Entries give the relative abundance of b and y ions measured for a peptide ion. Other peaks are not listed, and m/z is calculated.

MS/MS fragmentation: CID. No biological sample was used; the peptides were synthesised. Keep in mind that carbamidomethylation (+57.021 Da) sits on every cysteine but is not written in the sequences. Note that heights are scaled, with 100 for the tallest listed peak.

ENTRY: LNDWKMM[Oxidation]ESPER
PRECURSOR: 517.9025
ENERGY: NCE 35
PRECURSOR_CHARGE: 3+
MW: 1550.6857
175.119 2 (y1)
201.111 3 (y3++)
228.134 9 (b2)
304.162 1 (y2)
309.148 1 (y5++)
329.171 1 (b5++)
343.161 5 (b3)
382.666 3 (y6++)
401.214 12 (y3)
448.186 4 (y7++)
468.209 3 (b7++)
488.246 6 (y4)
512.234 16 (y8++)
529.241 1 (b4)
532.731 1 (b8++)
576.247 2 (b9++)
605.273 30 (y9++)
617.289 4 (y5)
657.336 1 (b5)
662.787 100 (y10++)
689.294 2 (b11++)
719.808 42 (y11++)
764.324 1 (y6)
788.376 1 (b6)
895.365 3 (y7)
935.411 1 (b7)
1023.460 1 (y8)
1064.454 1 (b8)
1151.486 1 (b9)

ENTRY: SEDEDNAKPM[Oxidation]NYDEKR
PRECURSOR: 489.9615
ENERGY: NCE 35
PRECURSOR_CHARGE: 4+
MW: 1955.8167
144.757 1 (y3+++)
152.111 1 (y2++)
175.119 3 (y1)
217.082 100 (b2)
274.145 1 (y4++)
275.468 1 (y6+++)
303.214 7 (y2)
332.109 10 (b3)
355.677 3 (y5++)
356.831 1 (y8+++)
399.529 3 (y9+++)
412.698 3 (y6++)
423.208 5 (y10+++)
432.257 4 (y3)
461.151 30 (b4)
461.222 30 (y11+++)
534.743 24 (y8++)
542.579 47 (y13+++)
547.283 11 (y4)
567.224 1 (b10++)
594.909 1 (b15+++)
598.790 16 (y9++)
623.935 26 (y15+++)
624.246 26 (b11++)
634.309 19 (y10++)
690.221 1 (b6)
691.330 19 (y11++)
710.347 2 (y5)
748.844 62 (y12++)
761.258 2 (b7)
763.291 8 (b13++)
813.365 2 (y13++)
824.390 1 (y6)
827.812 2 (b14++)
870.878 1 (y14++)
889.353 1 (b8)
971.425 1 (y7)
1068.478 1 (y8)
1133.442 1 (b10)
1196.573 1 (y9)

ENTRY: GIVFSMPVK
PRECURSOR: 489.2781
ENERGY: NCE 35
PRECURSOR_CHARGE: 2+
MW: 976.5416
147.113 3 (y1)
171.113 20 (b2)
246.181 3 (y2)
270.181 36 (b3)
281.157 1 (y5++)
343.234 17 (y3)
354.691 1 (y6++)
404.225 83 (y7++)
417.250 18 (b4)
474.274 23 (y4)
504.282 12 (b5)
561.307 37 (y5)
635.322 13 (b6)
708.375 100 (y6)
732.375 2 (b7)
807.443 80 (y7)
831.443 13 (b8)

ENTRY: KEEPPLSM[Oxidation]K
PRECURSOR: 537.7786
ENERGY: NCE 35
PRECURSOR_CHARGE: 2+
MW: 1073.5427
258.145 19 (b2)
291.150 2 (b5++)
294.148 8 (y2)
296.162 2 (y5++)
344.689 5 (y6++)
347.692 3 (b6++)
381.180 13 (y3)
387.187 36 (b3)
391.208 7 (b7++)
409.210 13 (y7++)
464.726 100 (b8++)
473.731 29 (y8++)
484.240 13 (b4)
494.264 16 (y4)
581.293 4 (b5)
591.317 5 (y5)
688.370 76 (y6)
694.377 8 (b6)
781.409 14 (b7)
817.412 21 (y7)
928.444 39 (b8)
946.455 64 (y8)

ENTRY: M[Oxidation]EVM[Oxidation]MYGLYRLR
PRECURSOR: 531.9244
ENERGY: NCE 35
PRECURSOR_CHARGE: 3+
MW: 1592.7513
175.119 2 (y1)
277.085 7 (b2)
288.203 1 (y2)
304.187 2 (y4++)
360.729 2 (y5++)
376.154 12 (b3)
389.240 7 (y6++)
444.304 4 (y3)
470.772 21 (y7++)
523.189 25 (b4)
536.292 4 (y8++)
607.367 1 (y4)
609.810 67 (y9++)
654.230 4 (b5)
659.344 100 (y10++)
710.327 3 (b11++)
720.452 2 (y5)
723.865 33 (y11++)
777.473 1 (y6)
817.293 2 (b6)
874.314 1 (b7)
940.536 1 (y7)
987.398 1 (b8)

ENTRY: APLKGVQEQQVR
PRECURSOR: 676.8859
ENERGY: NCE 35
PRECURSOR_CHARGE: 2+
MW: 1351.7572
274.187 1 (y2)
282.181 7 (b3)
283.687 1 (b6++)
347.716 1 (b7++)
394.206 1 (y6++)
402.246 3 (y3)
410.276 10 (b4)
412.237 1 (b8++)
467.298 4 (b5)
472.251 1 (y8++)
476.267 1 (b9++)
530.305 10 (y4)
536.299 39 (y9++)
566.366 10 (b6)
589.830 1 (b11++)
592.841 15 (y10++)
641.367 26 (y11++)
659.347 17 (y5)
694.425 3 (b7)
787.406 27 (y6)
823.467 6 (b8)
886.474 12 (y7)
943.496 100 (y8)
951.526 2 (b9)
1071.591 13 (y9)
1079.584 2 (b10)
1178.653 6 (b11)
1184.675 8 (y10)
1281.727 1 (y11)

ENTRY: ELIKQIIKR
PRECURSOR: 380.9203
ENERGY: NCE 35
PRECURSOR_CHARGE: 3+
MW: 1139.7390
152.111 1 (y2++)
175.119 14 (y1)
208.653 7 (y3++)
243.134 7 (b2)
265.195 9 (y4++)
303.214 34 (y2)
356.218 1 (b3)
363.231 6 (b6++)
393.271 79 (y6++)
416.298 39 (y3)
449.813 100 (y7++)
483.821 13 (b8++)
484.313 4 (b4)
506.355 6 (y8++)
529.382 7 (y4)
612.372 2 (b5)
657.441 6 (y5)
725.456 2 (b6)
785.536 1 (y6)
838.540 1 (b7)